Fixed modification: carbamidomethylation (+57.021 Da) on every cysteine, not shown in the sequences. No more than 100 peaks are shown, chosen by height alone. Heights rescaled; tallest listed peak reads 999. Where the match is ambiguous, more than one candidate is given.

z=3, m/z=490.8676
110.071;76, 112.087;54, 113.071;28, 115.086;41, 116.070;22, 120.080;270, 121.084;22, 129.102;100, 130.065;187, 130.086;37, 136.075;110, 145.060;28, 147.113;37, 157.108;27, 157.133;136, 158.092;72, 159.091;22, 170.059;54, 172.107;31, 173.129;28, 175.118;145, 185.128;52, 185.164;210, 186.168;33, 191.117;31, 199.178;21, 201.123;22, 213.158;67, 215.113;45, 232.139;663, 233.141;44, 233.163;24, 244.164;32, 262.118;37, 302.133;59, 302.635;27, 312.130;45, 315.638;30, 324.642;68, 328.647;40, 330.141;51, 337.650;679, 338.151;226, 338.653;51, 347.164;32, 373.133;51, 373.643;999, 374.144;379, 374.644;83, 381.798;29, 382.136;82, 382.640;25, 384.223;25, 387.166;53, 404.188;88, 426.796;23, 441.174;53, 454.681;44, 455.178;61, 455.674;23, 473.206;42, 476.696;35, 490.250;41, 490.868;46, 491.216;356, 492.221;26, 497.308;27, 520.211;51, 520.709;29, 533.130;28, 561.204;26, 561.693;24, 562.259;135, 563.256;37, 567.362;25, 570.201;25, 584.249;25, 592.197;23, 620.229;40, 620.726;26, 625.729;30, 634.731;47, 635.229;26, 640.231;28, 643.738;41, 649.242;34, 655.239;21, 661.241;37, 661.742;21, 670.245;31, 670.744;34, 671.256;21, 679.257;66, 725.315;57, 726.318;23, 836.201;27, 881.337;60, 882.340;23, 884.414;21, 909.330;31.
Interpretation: LAFNFDYASGDGR and a calcium ion in place of two protons (+37.947 Da), position not fixed by the fragments
Confidence: fairly confident, 90%
Not ruled out: n/a
Source protein: Alginate export domain-containing protein (NITMOv2_4425, A0A0K2GIM6) | Protein positions: 410-422 | Protein's organism: Nitrospira moscoviensis
Fragment ions:
mz,ion
232.139,y2
120.080,immonium F
175.118,y1
157.133,a2
562.259,y6
136.075,immonium Y
404.188,y4
158.092,y1-NH3
679.257,y12^2
725.315,y7
112.087,immonium R-NH3
387.166,y4-NH3
185.128,b2
330.141,y3-NH3
634.731,y11-H2O^2
490.868,precursor^3
215.113,y2-NH3
233.141,y2 iso1
473.206,y5-H2O
643.738,y11^2
670.744,y12-NH3^2
347.164,y3
670.245,y12-H2O^2
909.330,b7
157.108,y1-H2O
561.204,y10-H2O^2
635.229,y11-H2O^2 iso1
570.201,y10^2
561.693,y10-NH3^2
726.318,y7 iso1
121.084,immonium F iso1

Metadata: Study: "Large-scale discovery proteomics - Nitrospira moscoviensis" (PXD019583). The sample under study is from Nitrospira moscoviensis. Experimental condition: run type: fraction series; strain: M-1; genome: NZ_CP011801.1; material: cells; medium: NOB mineral salts medium with nitrite; setting: membrane bioreactor, steady state; extract: soluble protein fraction, high pH reversed-phase fractionated; fraction: high pH fraction 6. The protease used was trypsin. Instrument for these spectra: Q Exactive.